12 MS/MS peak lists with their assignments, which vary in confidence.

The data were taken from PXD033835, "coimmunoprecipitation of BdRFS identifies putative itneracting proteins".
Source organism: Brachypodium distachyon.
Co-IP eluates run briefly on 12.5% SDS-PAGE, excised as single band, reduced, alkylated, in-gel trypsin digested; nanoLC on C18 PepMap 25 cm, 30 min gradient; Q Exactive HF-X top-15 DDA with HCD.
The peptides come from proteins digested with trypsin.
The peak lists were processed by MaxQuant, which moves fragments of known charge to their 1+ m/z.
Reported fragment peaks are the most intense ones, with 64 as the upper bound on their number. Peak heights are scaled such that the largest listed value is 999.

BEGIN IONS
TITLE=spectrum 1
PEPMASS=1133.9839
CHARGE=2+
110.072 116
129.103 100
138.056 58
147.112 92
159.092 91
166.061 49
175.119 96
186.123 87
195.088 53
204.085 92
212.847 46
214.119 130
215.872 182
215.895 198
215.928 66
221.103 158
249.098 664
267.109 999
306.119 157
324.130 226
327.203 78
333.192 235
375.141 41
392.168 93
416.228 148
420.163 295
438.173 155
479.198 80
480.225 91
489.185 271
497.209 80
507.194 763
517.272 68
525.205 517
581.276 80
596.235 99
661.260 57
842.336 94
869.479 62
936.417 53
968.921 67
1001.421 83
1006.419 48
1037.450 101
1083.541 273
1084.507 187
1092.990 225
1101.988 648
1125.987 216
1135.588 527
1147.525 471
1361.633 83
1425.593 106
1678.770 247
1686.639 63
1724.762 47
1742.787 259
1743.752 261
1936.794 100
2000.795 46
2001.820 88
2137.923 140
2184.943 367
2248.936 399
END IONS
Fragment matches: 110.07 Imm-H, 129.10 y1-H2O, 147.11 y1, 159.09 Imm-W, 195.09 int(HG), 249.10 b2-H2O, 267.11 b2, 306.12 b3-H2O, 324.13 b3, 333.19 y2, 416.23 y3-CH4SO, 420.16 b4-H2O, 438.17 b4, 480.23 y3, 497.21 a5, 507.19 b5-H2O, 517.27 y4-CH4SO, 525.21 b5, 581.28 y4, 596.24 int(PGYYD), 661.26 b7-H2O, 842.34 b8, 1083.54 y8-CH4SO, 1101.99 precursor-CH4SO^2, 1147.53 y8, 1361.63 y10-CH4SO, 1678.77 y13-CH4SO, 1724.76 y13-H2O, 2137.92 y17
Rank 1: EHGNSPGYYDGRYW(+3.99)TM(+15.99)WK - 0.85; something unlisted - 0.15
Molecular formula: C102H135N27O31S | Mass error: -0.2 ppm | Share of listed intensity explained: 59% | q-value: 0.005 | Species: Brachypodium distachyon

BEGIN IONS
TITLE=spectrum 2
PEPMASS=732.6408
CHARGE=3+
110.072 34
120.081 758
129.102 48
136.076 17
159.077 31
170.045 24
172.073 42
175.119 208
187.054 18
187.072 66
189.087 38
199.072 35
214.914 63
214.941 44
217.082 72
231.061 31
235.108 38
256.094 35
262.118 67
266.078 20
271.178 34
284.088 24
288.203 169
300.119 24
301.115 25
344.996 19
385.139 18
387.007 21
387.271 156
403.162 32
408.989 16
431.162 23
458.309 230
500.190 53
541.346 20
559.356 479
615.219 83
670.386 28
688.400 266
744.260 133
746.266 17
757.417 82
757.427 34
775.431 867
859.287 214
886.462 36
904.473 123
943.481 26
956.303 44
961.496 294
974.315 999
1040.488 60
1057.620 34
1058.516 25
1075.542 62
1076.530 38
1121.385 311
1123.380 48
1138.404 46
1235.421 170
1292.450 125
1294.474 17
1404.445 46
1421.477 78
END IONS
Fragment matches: 120.08 Imm-F, 159.08 int(GE-CO), 172.07 int(NG), 175.12 y1, 187.05 a2, 187.07 int(GE), 189.09 int(ES-CO), 199.07 int(ES-H2O), 217.08 int(ES), 231.06 int(DD), 262.12 int(FN), 271.18 y2-NH3, 288.20 y2, 301.12 int(NGE), 387.27 y3, 458.31 y4, 500.19 b4, 541.35 y5-H2O, 559.36 y5, 615.22 b5, 670.39 y6-H2O, 688.40 y6, 744.26 b6, 757.42 y7-H2O, 775.43 y7, 859.29 b7, 886.46 y8-H2O, 904.47 y8, 943.48 y9-H2O, 956.30 b8-H2O, 961.50 y9, 974.32 b8, 1058.52 y10-NH3, 1075.54 y10, 1121.39 b9, 1235.42 b10, 1292.45 b11
Rank 1: C(+39.99)AERDEDDFNGESETAVLR - 0.70; something unlisted - 0.30

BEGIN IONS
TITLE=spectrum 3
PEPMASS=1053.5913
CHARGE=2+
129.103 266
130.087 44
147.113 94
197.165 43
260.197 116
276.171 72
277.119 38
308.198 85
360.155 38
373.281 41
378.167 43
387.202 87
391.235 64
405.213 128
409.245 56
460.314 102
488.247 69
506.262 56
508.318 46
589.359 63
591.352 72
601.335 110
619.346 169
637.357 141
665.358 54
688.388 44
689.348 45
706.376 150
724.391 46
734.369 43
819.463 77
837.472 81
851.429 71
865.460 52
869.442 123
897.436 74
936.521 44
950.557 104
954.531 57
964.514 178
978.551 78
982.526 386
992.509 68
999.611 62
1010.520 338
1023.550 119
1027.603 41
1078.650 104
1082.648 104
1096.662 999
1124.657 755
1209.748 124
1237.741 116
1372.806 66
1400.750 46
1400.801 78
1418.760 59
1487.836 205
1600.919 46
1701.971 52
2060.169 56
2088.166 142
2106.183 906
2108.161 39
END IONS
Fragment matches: 129.10 y1-H2O, 130.09 y1-NH3, 147.11 y1, 260.20 y2, 276.17 b2, 277.12 int(FE), 308.20 int(LPP), 360.16 int(FET-H2O), 373.28 y3, 378.17 int(FET), 387.20 b3-H2O, 405.21 b3, 460.31 y4, 488.25 b4-H2O, 506.26 b4, 589.36 y5, 591.35 a5, 601.34 b5-H2O, 619.35 b5, 689.35 b6-NH3, 706.38 b6, 851.43 b7-H2O, 869.44 b7, 954.53 a8, 964.51 b8-H2O, 982.53 b8, 1027.60 y9, 1124.66 y10, 1237.74 y11, 1400.75 b12-H2O, 1400.80 y12, 1418.76 b12, 1487.84 y13, 1600.92 y14, 1701.97 y15, 2106.18 precursor
Rank 1: KFETLSYLPPLT(+27.99)VESLLK - 0.75; something unlisted - 0.25

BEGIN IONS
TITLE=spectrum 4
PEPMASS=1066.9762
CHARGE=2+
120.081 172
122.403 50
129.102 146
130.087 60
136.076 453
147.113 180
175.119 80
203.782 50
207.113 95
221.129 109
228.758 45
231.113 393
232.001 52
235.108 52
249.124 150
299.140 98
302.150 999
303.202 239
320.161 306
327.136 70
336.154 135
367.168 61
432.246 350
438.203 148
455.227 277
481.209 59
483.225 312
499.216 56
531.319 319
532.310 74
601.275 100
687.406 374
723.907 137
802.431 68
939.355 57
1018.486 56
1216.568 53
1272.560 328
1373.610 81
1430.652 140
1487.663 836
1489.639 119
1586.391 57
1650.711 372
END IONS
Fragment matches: 120.08 Imm-F, 129.10 y1-H2O, 130.09 y1-NH3, 136.08 Imm-Y, 147.11 y1, 207.11 int(AY-CO), 221.13 a2, 231.11 b2-H2O, 235.11 int(AY), 249.12 b2, 299.14 int(YY-CO), 302.15 b3-H2O, 303.20 y3, 320.16 b3, 327.14 int(YY), 336.15 int(TAY), 432.25 y4, 455.23 a4, 483.23 b4, 499.22 int(TAYY), 531.32 y5, 687.41 y7, 802.43 y8, 1272.56 y14, 1373.61 y15, 1430.65 y16, 1487.66 y17, 1650.71 y18
Rank 1: FTAYYGGTGSD(-18.01)GGDDGVVEGVK - 0.30; FTAYYGGTGSDGGD(-18.01)DGVVEGVK - 0.30; FTAYYGGTGS(-18.01)DGGDDGVVEGVK - 0.25; something unlisted - 0.15
Species: Brachypodium distachyon

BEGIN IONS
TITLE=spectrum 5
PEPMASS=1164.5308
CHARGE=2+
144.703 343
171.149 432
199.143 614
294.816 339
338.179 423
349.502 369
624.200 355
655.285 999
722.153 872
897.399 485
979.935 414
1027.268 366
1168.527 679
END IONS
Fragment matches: 171.15 a2, 199.14 b2, 338.18 y2, 655.29 y5, 897.40 y7
Rank 1: VVAN(+0.98)GNVDMEEGTLEIGMEYR at M+1 - 0.40; VVANGN(+0.98)VDMEEGTLEIGMEYR at M+1 - 0.10; something unlisted - 0.50

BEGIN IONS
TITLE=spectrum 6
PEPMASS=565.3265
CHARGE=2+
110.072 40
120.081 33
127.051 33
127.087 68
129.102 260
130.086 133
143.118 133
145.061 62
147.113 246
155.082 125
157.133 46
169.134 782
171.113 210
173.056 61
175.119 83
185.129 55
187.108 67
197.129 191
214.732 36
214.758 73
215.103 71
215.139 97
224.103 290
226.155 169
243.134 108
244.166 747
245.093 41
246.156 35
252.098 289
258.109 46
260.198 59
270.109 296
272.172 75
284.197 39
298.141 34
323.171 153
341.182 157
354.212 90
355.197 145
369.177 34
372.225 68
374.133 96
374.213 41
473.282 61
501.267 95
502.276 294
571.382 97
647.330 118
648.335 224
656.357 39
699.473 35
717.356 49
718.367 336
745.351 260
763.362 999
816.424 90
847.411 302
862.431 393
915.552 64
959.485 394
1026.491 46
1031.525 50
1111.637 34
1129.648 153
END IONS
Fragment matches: 129.10 y1-H2O, 130.09 y1-NH3, 147.11 y1, 187.11 a2, 215.10 b2, 260.20 y2, 298.14 b3-H2O, 571.38 y5, 699.47 y6, 915.55 y8, 1129.65 precursor
Rank 1: S(+27.99)VTDKPTLIK - 0.35; (+27.99)-SVTDKPTLIK - 0.05; something unlisted - 0.60

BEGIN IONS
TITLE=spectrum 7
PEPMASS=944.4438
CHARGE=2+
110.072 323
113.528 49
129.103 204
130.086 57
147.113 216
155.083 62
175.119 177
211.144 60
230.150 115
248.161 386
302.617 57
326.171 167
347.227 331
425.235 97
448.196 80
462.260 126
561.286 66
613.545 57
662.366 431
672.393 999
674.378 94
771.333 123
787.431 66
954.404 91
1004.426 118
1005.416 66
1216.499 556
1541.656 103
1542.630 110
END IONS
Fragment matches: 110.07 Imm-H, 129.10 y1-H2O, 130.09 y1-NH3, 147.11 y1, 211.14 int(PL), 230.15 y2-H2O, 248.16 y2, 326.17 int(DPL), 347.23 y3, 462.26 y4, 672.39 y6, 771.33 b13^2, 787.43 y7, 954.40 b8, 1216.50 b10, 1541.66 b13
Rank 1: PDHEGRFDFDPLDVTK - 0.90
Molecular formula: C84H122N22O28 | Mass error: -3.6 ppm | Share of listed intensity explained: 73% | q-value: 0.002 | Species: Brachypodium distachyon

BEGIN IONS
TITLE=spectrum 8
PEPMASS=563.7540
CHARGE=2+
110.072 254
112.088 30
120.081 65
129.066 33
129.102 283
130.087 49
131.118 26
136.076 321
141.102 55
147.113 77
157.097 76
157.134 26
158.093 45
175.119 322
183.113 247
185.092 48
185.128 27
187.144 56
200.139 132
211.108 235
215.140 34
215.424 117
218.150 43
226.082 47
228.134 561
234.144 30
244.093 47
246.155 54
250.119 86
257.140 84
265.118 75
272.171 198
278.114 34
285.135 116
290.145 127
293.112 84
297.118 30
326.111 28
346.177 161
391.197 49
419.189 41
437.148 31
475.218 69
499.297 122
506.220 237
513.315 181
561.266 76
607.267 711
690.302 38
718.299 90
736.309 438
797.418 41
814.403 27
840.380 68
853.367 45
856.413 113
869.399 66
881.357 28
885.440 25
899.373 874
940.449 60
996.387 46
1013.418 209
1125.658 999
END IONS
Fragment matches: 112.09 Imm-R-NH3, 136.08 Imm-Y, 158.09 y1-NH3, 175.12 y1, 200.14 a2, 211.11 b2-NH3, 228.13 b2, 250.12 int(NY-CO), 265.12 int(YE-CO), 278.11 int(NY), 290.15 y2, 293.11 int(YE), 391.20 b3, 419.19 y3, 506.22 y4, 607.27 y5, 690.30 b6-H2O, 718.30 y6-H2O, 736.31 y6, 881.36 y7-H2O, 899.37 y7, 996.39 y8-NH3, 1013.42 y8
Rank 1: LNYETSES(+27.99)R - 0.90
Molecular formula: C46H71N13O20 | Mass error: -0.3 ppm | Share of listed intensity explained: 53% | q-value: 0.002 | Species: Brachypodium distachyon

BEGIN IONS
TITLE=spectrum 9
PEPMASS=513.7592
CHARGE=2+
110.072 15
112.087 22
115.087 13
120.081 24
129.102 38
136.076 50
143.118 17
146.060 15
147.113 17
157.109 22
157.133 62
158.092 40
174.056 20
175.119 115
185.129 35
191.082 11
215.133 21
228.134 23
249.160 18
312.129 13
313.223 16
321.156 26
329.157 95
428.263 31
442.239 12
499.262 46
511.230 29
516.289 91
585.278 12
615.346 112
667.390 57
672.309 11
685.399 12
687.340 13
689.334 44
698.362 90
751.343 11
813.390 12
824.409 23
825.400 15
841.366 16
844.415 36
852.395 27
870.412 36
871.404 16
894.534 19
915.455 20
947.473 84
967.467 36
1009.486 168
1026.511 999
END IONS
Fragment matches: 112.09 Imm-R-NH3, 136.08 Imm-Y, 157.11 y1-H2O, 158.09 y1-NH3, 175.12 y1, 312.13 b3-NH3, 321.16 y2-NH3, 329.16 b3, 442.24 b4, 499.26 b5, 511.23 y3-NH3, 585.28 y4, 672.31 b6-NH3, 689.33 b6, 698.36 y5, 813.39 y6, 824.41 a7, 852.40 b7, 870.41 y7, 1026.51 precursor
Rank 1: RGDLGW(+3.99)YR - 0.90
Molecular formula: C45H67N15O13 | Mass error: -0.4 ppm | Share of listed intensity explained: 61% | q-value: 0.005 | Species: Brachypodium distachyon

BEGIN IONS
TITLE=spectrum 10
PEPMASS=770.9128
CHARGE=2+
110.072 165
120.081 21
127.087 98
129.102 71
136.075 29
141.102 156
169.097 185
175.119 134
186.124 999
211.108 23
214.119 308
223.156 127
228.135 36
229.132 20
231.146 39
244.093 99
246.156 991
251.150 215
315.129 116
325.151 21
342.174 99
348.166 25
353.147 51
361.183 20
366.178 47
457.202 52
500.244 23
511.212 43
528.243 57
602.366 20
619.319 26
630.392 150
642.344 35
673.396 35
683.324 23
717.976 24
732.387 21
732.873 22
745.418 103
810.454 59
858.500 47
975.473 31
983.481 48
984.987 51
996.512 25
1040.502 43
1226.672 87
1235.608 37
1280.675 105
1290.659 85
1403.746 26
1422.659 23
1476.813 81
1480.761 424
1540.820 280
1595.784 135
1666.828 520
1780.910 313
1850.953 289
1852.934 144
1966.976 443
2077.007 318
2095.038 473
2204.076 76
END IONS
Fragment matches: 110.07 Imm-H, 223.16 a2, 251.15 b2, 348.17 b3-H2O, 366.18 b3, 528.24 b10^2, 619.32 b6-CH4SO, 630.39 y6, 745.42 y7, 858.50 y8, 1226.67 y12-CH4SO, 1235.61 b12-H2O, 1290.66 y12, 1403.75 y13, 1540.82 precursor
Rank 1: HLDM(+15.99)AVLDGSVVRL - 0.90
Molecular formula: C66H113N19O21S | Mass error: +2.0 ppm | Share of listed intensity explained: 17% | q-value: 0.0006 | Species: Brachypodium distachyon

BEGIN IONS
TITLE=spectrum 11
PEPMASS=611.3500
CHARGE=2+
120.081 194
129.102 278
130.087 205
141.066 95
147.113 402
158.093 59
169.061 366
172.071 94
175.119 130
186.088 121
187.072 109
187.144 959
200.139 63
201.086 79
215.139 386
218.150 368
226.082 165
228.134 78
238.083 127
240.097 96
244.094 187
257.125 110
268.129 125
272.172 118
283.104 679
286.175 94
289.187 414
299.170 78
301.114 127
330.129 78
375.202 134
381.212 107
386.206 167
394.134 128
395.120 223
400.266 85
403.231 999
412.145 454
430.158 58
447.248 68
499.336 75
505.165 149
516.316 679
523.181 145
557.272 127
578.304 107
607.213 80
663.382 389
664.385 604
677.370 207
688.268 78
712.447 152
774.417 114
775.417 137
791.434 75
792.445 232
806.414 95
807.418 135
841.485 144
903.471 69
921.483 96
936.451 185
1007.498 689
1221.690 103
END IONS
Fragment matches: 158.09 y1-NH3, 175.12 y1, 268.13 b3, 272.17 y2, 381.21 b4, 400.27 y3, 499.34 y4, 712.45 y6, 841.49 y7, 1221.69 precursor
Rank 1: VN(-17.03)ALENVVKPR - 0.40; something unlisted - 0.60

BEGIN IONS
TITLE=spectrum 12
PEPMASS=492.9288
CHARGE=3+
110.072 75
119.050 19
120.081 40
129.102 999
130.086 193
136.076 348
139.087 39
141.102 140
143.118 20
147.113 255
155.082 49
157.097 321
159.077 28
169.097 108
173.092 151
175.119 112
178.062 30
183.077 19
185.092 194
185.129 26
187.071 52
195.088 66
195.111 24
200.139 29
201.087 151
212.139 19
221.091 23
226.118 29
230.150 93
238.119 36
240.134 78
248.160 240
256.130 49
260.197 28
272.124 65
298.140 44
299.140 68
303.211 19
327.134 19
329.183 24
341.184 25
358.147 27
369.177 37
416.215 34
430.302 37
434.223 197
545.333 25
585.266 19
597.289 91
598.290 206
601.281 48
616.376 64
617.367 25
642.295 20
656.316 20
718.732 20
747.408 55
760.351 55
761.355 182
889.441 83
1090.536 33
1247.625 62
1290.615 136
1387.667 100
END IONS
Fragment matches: 129.10 y1-H2O, 130.09 y1-NH3, 147.11 y1, 212.14 b2-H2O, 230.15 b2, 260.20 y2, 416.22 b4, 430.30 y4, 545.33 y5, 747.41 y7, 1247.63 y12
Rank 1: TKADADKMAN(+0.98)GLIK - 0.90
Molecular formula: C62H109N17O22S | Mass error: -0.5 ppm | Share of listed intensity explained: 30% | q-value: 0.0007 | Species: Brachypodium distachyon